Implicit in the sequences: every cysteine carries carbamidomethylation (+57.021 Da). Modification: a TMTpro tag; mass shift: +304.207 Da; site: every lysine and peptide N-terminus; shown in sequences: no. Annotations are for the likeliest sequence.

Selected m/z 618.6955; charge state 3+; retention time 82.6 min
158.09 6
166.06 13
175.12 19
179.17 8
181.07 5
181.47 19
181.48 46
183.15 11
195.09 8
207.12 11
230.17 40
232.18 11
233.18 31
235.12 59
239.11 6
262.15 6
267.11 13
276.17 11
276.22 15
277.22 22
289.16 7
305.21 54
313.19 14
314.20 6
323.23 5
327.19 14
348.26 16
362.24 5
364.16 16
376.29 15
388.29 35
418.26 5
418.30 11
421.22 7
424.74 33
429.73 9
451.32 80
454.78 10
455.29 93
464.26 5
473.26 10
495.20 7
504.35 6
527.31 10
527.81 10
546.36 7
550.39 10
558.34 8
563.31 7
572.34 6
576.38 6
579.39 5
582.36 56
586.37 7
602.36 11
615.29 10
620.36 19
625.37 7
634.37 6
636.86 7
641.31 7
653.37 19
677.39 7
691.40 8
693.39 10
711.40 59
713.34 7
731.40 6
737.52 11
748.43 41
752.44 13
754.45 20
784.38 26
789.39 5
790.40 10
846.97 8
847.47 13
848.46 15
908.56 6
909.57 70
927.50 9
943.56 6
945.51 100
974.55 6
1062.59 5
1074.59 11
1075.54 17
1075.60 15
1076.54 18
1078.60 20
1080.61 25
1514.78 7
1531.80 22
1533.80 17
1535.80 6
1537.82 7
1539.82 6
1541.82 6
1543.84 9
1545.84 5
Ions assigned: 451.32 y1 | 582.36 y2 | 711.40 y3 | 848.46 y4 | 424.74 y4++ | 945.51 y5 | 473.26 y5++ | 737.52 b1 | 909.57 b3 | 455.29 b3++ | 572.34 b5++ | 636.86 b6++ | 693.39 y3-H2O | 927.50 y5-H2O | 464.26 y5-H2O++ | 364.16 int. PHE | 495.20 int. PHEM | 305.21 tag ion
Leading candidate: KGDPHEMK
ID confidence: firm, 99%
Mods: only the fixed ones
Elemental formula: C63[13C]21H139N15[15N]6O22S
Monoisotopic mass: 1853.0651 Da
Error: -0.2 ppm
Explained intensity: 38%
Bond coverage: 6 of 7
Precursor neutral mass: 1853.065 Da

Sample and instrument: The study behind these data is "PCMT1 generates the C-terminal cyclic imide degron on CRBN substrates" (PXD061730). Species listed for the study: Homo sapiens and Mus musculus. Sample conditions: run type: fraction series; material: hippocampus; tmt channels: wild type and Crbn knockout mice (4 each); fraction: 10. Proteins were proteolysed with trypsin. Recorded with HCD fragmentation (instrument: Orbitrap Eclipse).